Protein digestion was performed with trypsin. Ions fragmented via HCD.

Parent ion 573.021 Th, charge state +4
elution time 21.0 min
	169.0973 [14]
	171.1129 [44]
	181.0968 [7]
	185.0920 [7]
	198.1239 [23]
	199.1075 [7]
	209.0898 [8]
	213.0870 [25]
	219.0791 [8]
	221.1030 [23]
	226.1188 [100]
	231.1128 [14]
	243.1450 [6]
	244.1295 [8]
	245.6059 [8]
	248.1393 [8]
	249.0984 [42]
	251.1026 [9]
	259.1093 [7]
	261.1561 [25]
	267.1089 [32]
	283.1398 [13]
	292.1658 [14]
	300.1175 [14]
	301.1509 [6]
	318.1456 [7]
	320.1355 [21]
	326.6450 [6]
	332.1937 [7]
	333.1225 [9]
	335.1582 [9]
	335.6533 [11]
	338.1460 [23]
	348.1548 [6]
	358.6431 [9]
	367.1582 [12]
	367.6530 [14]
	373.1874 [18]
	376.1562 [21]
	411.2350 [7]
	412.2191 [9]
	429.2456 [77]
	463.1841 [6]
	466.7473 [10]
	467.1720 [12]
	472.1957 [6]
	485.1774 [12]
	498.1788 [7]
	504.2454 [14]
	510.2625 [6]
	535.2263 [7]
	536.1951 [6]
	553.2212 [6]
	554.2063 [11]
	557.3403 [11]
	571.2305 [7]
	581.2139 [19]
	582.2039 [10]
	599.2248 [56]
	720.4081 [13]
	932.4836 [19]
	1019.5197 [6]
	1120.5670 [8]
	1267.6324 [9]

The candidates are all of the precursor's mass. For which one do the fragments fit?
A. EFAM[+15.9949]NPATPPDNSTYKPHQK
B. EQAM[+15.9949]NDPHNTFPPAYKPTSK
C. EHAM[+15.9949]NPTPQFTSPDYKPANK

C
In terms of matched b and y ions, the counts are 1 for A, 0 for B and 16 for C.

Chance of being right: 0.99
Marked peaks:
ion	m/z
y(2)+	261.1561
y(3)+	332.1937
y(4)+	429.2456
y(5)+	557.3403
y(6)+	720.4081
y(8)+	932.4836
y(8)++	466.7473
y(9)+	1019.5197
y(9)++	510.2625
y(10)+	1120.5670
y(11)+	1267.6324
b(2)+	267.1089
b(3)+	338.1460
b(4)+	485.1774
b(5)+	599.2248
b(5)++	300.1175
y(2)-H2O+	243.1450
y(2)-NH3+	244.1295
y(4)-H2O+	411.2350
y(4)-NH3+	412.2191
b(2)-H2O+	249.0984
b(3)-H2O+	320.1355
b(4)-H2O+	467.1720
b(5)-CH4SO+	535.2263
b(5)-H2O+	581.2139
b(5)-NH3+	582.2039
a(5)+	571.2305
int. PA	169.0973
int. PT-CO	171.1129
int. PT-H2O	181.0968
int. SP	185.0920
int. PQ-CO	198.1239
int. PT	199.1075
int. PD	213.0870
int. AM[+15.9949]	219.0791
int. PQ	226.1188
int. PAN	283.1398
int. YK	292.1658
int. AM[+15.9949]N	333.1225
int. PQF	373.1874
int. SPDY	463.1841
int. PDYK	504.2454